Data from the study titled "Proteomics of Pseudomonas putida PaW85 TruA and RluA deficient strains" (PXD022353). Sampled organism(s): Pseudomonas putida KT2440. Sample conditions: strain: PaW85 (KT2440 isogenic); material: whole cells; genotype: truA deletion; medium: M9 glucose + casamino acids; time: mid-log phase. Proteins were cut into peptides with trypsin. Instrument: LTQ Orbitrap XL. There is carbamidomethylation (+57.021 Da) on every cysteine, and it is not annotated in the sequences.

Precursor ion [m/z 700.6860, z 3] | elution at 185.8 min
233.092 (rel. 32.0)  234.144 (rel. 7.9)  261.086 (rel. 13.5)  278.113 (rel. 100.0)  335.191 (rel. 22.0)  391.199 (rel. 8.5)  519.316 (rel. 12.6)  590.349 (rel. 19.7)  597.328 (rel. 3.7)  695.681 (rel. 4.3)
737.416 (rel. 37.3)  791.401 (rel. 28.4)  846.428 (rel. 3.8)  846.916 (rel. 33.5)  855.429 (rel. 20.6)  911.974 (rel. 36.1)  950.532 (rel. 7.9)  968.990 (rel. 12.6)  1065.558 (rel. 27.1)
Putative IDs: {"YNIQCDLKDGGVFAALTSK": "weak, 50%", "YNIQCDLKDGGVFAAITSK": "weak, 50%"}
Mass alone cannot separate the I and L versions.
Peaks accounted for (first sequence): [(234.144, "y2"), (335.191, "y3"), (519.316, "y5"), (590.349, "y6"), (737.416, "y7"), (950.532, "y10"), (1065.558, "y11"), (597.328, "y12^2"), (791.401, "y15^2"), (855.429, "y16^2"), (911.974, "y17^2"), (968.990, "y18^2"), (278.113, "b2"), (391.199, "b3"), (846.428, "y16-18^2"), (846.916, "y16-17^2"), (261.086, "b2-17")]